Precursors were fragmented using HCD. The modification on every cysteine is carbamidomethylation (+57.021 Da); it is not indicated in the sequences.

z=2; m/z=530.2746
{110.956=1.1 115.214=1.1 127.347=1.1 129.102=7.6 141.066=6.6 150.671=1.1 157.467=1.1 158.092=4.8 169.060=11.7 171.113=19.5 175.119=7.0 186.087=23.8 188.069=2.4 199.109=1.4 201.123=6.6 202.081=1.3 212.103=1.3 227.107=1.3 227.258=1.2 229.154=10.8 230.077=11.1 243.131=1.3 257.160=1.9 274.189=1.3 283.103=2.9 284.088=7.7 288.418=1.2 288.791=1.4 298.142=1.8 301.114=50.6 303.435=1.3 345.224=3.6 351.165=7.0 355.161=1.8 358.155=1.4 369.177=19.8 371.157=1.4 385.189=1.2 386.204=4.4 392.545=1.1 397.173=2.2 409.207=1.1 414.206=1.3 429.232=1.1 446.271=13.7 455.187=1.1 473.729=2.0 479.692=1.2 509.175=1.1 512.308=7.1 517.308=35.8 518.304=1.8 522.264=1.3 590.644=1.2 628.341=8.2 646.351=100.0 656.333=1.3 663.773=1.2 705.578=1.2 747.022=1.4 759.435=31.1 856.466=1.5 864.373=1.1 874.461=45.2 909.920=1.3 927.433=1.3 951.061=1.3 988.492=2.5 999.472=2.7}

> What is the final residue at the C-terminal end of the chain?
Arginine, symbol R.

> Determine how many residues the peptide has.
10 residues in total.

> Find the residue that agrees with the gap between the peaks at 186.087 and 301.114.
Gap of 115.027 observed, consistent with residue mass 115.027 for aspartate (D).

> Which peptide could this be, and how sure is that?
ANDIEATAVR (0.99)

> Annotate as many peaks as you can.
158.092 a2; 169.060 b2-NH3; 171.113 int AV; 175.119 y1; 186.087 b2; 202.081 int ND-CO; 230.077 int ND; 257.160 y2-NH3; 274.189 y2; 283.103 b3-H2O; 284.088 b3-NH3; 301.114 b3; 345.224 y3; 397.173 b4-NH3; 446.271 y4; 517.308 y5; 628.341 y6-H2O; 646.351 y6; 759.435 y7; 874.461 y8

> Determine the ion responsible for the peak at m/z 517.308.
m/z 517.308 is due to y5, that is, the last 5 residues (ATAVR), charge 1+.